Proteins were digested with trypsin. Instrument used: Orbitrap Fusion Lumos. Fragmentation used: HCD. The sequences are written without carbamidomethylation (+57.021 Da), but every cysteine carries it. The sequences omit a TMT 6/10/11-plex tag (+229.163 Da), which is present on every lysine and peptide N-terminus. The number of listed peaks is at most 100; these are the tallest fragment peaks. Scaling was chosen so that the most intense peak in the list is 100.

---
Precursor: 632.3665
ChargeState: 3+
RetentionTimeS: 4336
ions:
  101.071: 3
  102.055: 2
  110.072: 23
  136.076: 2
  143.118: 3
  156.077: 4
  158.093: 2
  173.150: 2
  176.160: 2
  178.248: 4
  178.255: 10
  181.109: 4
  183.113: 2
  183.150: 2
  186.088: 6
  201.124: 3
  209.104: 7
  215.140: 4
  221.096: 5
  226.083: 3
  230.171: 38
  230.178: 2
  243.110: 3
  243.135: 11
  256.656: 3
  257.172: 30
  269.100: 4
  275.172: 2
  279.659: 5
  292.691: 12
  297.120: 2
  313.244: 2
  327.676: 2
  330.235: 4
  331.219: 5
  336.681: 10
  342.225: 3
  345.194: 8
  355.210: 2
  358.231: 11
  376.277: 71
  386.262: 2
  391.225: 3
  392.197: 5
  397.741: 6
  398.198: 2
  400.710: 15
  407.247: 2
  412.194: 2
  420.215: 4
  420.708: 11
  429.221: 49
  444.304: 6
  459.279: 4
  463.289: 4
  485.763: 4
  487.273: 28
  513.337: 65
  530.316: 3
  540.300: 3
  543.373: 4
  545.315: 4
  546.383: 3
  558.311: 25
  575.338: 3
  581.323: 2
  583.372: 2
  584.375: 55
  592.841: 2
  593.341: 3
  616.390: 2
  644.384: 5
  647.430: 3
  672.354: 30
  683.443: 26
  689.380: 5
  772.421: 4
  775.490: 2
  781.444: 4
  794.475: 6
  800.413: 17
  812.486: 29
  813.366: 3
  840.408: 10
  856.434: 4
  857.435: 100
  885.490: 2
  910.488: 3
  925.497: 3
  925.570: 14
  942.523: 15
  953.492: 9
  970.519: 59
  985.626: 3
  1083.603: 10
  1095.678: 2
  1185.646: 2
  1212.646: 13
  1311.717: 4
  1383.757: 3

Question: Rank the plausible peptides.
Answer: QEANQGLIEVAHK
Assignment confidence: confident, 99%

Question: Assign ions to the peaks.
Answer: 376.277 y(1), 513.337 y(2), 257.172 y(2)++, 584.375 y(3), 292.691 y(3)++, 683.443 y(4), 342.225 y(4)++, 812.486 y(5), 925.570 y(6), 463.289 y(6)++, 1095.678 y(8), 358.231 b(1), 487.273 b(2), 558.311 b(3), 672.354 b(4), 800.413 b(5), 857.435 b(6), 970.519 b(7), 1083.603 b(8), 1212.646 b(9), 1311.717 b(10), 794.475 y(5)-H2O, 397.741 y(5)-H2O++, 540.300 b(3)-H2O, 840.408 b(6)-NH3, 953.492 b(7)-NH3, 330.235 a(1), 459.279 a(2), 530.316 a(3), 772.421 a(5), 942.523 a(7), 158.093 int AN-CO, 181.109 int AH-CO, 186.088 int AN, 209.104 int AH, 215.140 int IE-CO, 243.110 int NQ, 243.135 int IE, 101.071 Imm-Q, 102.055 Imm-E, 110.072 Imm-H, 230.171 cleaved tag